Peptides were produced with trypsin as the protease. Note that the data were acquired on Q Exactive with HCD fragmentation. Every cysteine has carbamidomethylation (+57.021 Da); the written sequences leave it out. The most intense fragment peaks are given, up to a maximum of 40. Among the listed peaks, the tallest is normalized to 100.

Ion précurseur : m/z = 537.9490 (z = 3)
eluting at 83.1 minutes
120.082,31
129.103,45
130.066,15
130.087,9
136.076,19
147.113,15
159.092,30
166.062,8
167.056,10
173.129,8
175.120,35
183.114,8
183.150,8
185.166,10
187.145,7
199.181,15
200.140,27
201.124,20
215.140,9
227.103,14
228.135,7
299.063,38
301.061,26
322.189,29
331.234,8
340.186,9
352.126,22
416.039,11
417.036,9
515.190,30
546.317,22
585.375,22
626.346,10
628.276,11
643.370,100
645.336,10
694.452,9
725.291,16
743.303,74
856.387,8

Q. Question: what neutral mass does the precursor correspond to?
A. M = (m/z − 1.00728) × 3 = 1610.825 Da.

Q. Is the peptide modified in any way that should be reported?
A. Yes. To report: formylation on the N-terminus.

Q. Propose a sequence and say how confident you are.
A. [Formyl]-HGEYLDLLPGWKR (prob. 85%)

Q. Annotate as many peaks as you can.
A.
Imm-Y 136.076
Imm-W 159.092
b1 166.062
y1 175.120
y5++ 322.189
b3 352.126
b4 515.190
y4 546.317
y5-NH3 626.346
b5 628.276
y5 643.370
b6-H2O 725.291
b6 743.303
b7 856.387